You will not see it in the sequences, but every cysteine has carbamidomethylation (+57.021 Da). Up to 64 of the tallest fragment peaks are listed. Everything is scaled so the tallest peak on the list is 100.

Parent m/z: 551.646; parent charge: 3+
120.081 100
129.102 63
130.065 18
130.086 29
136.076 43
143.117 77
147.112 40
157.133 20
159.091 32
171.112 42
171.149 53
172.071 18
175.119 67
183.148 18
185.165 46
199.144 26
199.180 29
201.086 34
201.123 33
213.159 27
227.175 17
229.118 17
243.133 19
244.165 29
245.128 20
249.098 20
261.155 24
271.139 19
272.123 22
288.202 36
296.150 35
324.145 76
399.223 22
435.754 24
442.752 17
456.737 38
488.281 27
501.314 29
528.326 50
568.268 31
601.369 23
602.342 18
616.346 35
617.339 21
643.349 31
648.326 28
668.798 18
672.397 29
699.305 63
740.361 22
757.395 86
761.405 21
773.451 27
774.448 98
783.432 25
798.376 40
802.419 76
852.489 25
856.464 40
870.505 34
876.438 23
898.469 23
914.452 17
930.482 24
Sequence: VVAEVGDIPTALVQNK
Confidence: confident
Lower-ranked matches: -
Modifications: none | Monoisotopic mass: 1651.9145 Da | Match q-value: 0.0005 | Protein: Ras-related protein Rab-23 (Rab23, P35288) | Protein positions: 107-122 | Precursor neutral mass: 1651.916 Da | Stretches of unproven order: A3-E4, V5-I8, V13-Q14
Peaks accounted for:
129.102  y1-H2O
130.086  y1-NH3
147.112  y1
171.149  a2
199.144  b2
261.155  y2
399.223  b4
435.754  y8 2+
488.281  y4
601.369  y5
672.397  y6
773.451  y7
852.489  y8-H2O
870.505  y8
Likely also present: HWPFMVVNDAGRPK/3 at m/z 551.95, with y2 244.165, b2 324.145, y5 528.326, b4 568.268, y6 643.349, b5 699.305, y7 757.395, b6 798.376, y8 856.464

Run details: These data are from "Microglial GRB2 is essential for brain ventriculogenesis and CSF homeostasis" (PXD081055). Species: Mus musculus. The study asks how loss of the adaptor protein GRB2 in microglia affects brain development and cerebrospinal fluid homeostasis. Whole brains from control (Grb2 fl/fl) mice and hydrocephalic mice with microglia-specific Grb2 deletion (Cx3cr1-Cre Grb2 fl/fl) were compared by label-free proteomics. The protease used was trypsin. For these measurements the instrument was Q Exactive Plus and fragmentation was done by HCD.